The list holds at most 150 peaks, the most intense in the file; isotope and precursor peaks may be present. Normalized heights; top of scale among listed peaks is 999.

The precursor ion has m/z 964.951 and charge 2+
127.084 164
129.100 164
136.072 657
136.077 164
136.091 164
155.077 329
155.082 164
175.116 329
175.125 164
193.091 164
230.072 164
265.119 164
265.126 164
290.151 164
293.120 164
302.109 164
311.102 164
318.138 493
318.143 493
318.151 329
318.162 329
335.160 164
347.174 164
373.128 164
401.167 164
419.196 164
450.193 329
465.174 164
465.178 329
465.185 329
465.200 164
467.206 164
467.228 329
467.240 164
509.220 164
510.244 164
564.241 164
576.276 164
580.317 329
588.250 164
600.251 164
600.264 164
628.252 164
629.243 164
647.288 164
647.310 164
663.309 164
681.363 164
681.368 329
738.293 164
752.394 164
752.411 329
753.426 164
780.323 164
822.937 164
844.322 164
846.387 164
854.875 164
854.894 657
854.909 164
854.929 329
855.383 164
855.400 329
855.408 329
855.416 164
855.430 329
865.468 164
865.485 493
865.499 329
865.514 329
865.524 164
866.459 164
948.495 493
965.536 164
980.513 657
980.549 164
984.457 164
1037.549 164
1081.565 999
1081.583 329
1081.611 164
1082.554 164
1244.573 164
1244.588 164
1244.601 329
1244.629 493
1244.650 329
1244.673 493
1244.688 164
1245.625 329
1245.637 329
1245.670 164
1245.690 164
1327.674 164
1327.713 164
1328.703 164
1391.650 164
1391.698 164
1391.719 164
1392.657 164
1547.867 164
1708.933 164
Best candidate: GYPGYM(ox)YTDLATIYER
Probability correct: 0.99
Modified residues: oxidation on M6
Intensity explained: 27%
Cleavages seen: 12 of 15
From protein: Vacuolar proton pump subunit B (CHLRE_02g076350v5, A8IA45)
Species: Chlamydomonas reinhardtii
Neutral mass: 1927.887 Da
Labelled peaks:
136.077 imm. Y
175.116 y1
290.151 a3
318.143 b3
450.193 y3-NH3
465.185 int. PGYM(ox)
467.228 y3
580.317 y4
628.252 int. PGYM(ox)Y
681.363 y5
752.394 y6
846.387 y14-NH3++
854.894 y14++
865.485 y7
980.513 y8
1081.565 y9
1244.629 y10
1391.650 y11
1392.657 y11 M+1

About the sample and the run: Species: Chlamydomonas reinhardtii. Phosphoproteomics of Chlamydomonas reinhardtii wild type and phototropin mutant cells to find kinases in the phototropin signaling pathway. Cells were dark acclimated and then exposed to blue light. Proteins were proteolysed with trypsin. Source instrument: TripleTOF 5600.